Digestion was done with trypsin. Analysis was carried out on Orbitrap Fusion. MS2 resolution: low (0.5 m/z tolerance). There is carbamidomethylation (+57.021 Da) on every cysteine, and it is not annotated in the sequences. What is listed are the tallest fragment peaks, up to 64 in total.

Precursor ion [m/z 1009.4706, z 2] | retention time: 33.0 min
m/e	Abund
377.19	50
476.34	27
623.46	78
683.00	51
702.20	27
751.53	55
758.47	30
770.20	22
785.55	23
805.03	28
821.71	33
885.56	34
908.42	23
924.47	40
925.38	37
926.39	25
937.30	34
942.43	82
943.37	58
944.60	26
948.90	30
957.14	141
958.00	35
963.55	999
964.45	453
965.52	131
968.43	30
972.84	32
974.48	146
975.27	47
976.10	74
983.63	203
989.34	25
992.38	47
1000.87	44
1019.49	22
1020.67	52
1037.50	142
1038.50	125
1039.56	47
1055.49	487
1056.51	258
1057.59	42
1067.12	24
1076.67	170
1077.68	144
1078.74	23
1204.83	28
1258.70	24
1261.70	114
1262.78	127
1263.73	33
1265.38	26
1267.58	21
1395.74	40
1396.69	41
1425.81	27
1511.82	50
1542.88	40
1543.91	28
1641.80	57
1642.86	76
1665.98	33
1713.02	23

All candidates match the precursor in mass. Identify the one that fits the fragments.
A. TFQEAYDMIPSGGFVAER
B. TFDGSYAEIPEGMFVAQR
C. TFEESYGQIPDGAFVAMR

Answer: C
b and y ions with a match: 4 for A, 4 for B and 17 for C.

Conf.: near certain
Fragment ions:
377.19,y3
476.34,y4
623.46,y5
751.53,y7
963.55,y9
1076.67,y10
1261.70,y12
1511.82,y14
885.56,y16++
942.43,b8
1055.49,b9
1267.58,b11
1395.74,b13
1542.88,b14
1641.80,b15
924.47,b8-H2O
1037.50,b9-H2O
943.37,b8 M+1
964.45,y9 M+1
1056.51,b9 M+1
1077.68,y10 M+1
1396.69,b13 M+1
1543.91,b14 M+1